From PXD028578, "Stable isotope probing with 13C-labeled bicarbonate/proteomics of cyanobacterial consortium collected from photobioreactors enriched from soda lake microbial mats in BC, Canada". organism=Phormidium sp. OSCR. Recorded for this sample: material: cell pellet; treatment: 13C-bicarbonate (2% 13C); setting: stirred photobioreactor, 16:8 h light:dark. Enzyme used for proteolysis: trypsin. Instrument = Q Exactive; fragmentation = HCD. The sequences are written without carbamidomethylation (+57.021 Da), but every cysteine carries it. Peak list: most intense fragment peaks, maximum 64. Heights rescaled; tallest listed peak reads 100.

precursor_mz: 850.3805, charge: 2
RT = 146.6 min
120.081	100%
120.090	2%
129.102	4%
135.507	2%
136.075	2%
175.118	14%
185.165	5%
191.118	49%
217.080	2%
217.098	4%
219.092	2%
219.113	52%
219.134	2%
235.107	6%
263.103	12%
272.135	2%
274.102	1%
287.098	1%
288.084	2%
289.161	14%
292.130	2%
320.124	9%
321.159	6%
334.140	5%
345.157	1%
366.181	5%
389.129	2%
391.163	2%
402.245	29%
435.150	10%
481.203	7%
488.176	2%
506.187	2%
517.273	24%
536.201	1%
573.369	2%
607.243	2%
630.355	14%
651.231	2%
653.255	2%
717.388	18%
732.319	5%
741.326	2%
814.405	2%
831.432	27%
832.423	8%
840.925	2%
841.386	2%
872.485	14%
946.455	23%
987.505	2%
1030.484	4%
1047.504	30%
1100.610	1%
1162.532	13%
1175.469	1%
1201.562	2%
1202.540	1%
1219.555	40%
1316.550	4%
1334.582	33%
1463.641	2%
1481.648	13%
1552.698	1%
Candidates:
* FAFDGDTDNSLDLNR (secure, 99%)
PTMs: none
Formula: C72H106N20O28
Theoretical neutral mass: 1698.7485 Da
Mass error: -1.2 ppm
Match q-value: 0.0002
Observed mass: 1698.746 Da
Residues whose order the peaks leave open: none
Fragment matches: 120.081 [imm. F], 175.118 [y1], 191.118 [a2], 217.080 [int(DT)], 219.113 [b2], 235.107 [int(FD-28)], 263.103 [int(FD)], 272.135 [y2-17], 274.102 [int(GDT)], 288.084 [int(DGD)], 289.161 [y2], 320.124 [int(FDG)], 334.140 [int(AFD)], 366.181 [b3], 389.129 [int(DGDT)], 391.163 [int(AFDG)], 402.245 [y3], 435.150 [int(FDGD)], 481.203 [b4], 517.273 [y4], 630.355 [y5], 653.255 [b6], 717.388 [y6], 732.319 [y13-18^2+], 741.326 [y13^2+], 814.405 [y7-17], 831.432 [y7], 946.455 [y8], 1030.484 [y9-17], 1047.504 [y9], 1162.532 [y10], 1219.555 [y11], 1334.582 [y12], 1463.641 [y13-18], 1481.648 [y13], 1552.698 [y14]